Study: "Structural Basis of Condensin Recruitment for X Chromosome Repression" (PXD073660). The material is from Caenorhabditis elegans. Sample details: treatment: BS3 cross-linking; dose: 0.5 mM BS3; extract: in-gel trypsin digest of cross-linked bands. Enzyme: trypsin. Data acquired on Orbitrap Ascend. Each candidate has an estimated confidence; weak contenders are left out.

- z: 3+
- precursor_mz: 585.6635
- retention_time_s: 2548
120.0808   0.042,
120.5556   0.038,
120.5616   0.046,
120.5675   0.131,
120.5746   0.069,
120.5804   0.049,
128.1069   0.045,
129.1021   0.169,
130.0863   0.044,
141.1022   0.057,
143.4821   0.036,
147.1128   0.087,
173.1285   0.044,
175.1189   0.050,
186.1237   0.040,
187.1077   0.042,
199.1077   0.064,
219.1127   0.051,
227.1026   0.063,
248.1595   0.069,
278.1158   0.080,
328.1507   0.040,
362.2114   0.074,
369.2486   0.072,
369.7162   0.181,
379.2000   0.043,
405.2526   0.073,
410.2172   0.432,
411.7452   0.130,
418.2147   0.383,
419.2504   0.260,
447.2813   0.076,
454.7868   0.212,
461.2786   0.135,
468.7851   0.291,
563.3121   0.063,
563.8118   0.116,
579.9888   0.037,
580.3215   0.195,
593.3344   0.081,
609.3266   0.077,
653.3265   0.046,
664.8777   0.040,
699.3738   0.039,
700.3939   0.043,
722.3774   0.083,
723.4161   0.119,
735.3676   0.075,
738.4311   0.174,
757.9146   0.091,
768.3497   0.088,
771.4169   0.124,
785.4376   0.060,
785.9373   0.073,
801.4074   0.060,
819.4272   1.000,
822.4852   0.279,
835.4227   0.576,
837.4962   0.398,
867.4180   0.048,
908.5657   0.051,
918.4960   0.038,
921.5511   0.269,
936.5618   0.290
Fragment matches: y1 +K (147.1128); y2 +T (248.1595); y3 +M (379.2000); y5 +TI (593.3344); y6 +E (722.3774); y7 +P (819.4272); y7^2 (410.2172); y8 +V (918.4960); y14^2 (785.4376); b6 (738.4311); b6^2 (369.7162); b7 +V (837.4962); b7^2 (419.2504); b8 +V (936.5618); b8^2 (468.7851); y1-H2O (129.1021); y1-NH3 (130.0863); b2-H2O^2 (141.1022); a8 (908.5657); precursor-NH3^3 (579.9888); int. PE-CO (199.1077); int. PE (227.1026); int. PET (328.1507); y14^2 13C (785.9373)
Likeliest peptide: K[Carbamidomethyl]IRPADVVPETIMTK
Confidence: leaning
Could also be: [Carbamidomethyl]-KIRPADVVPETIMTK (doubtful)
Source protein: Condensin complex subunit dpy-26 (dpy-26, G5EGE9) | Neutral mass: 1753.969 Da